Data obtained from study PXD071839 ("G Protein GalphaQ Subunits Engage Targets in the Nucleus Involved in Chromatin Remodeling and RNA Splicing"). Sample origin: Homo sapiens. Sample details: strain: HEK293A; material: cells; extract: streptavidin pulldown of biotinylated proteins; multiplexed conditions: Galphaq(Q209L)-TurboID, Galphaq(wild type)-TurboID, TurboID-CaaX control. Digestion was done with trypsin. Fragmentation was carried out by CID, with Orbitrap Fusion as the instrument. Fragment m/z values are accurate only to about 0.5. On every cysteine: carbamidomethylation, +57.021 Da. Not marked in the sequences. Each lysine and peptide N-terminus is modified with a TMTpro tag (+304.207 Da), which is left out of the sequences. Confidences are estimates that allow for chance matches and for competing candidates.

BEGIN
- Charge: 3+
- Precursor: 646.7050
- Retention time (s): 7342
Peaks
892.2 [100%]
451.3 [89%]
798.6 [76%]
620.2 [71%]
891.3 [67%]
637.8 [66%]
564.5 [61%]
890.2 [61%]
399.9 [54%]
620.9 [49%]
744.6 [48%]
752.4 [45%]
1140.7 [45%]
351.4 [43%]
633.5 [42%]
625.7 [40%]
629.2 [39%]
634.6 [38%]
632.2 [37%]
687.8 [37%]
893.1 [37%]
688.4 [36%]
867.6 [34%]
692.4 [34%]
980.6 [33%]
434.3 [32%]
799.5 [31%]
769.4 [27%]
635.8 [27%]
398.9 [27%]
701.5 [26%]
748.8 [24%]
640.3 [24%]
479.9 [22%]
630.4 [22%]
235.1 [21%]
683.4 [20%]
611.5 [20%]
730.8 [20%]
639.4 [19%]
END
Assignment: AFCLALCPHLK [0.99]
Calculated monoisotopic mass: 1937.0876 Da
Error: +2.9 ppm
Intensity explained: 41%
Bond coverage: 8 of 10
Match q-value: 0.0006
Protein match: Zinc finger FYVE domain-containing protein 9 (ZFYVE9, O95405)
Residues: 1342-1352
Residues the ladder does not order: A1-C3
Identified fragments: 351.4 (y3 2+) | 398.9 (b4 2+) | 399.9 (y4 2+) | 434.3 (b5 2+) | 451.3 (y1) | 479.9 (y5 2+) | 564.5 (y2) | 683.4 (b3) | 687.8 (b9 2+) | 701.5 (y3) | 744.6 (b10 2+) | 798.6 (y4) | 799.5 (y4 isotope) | 867.6 (b5) | 980.6 (b6) | 1140.7 (b7)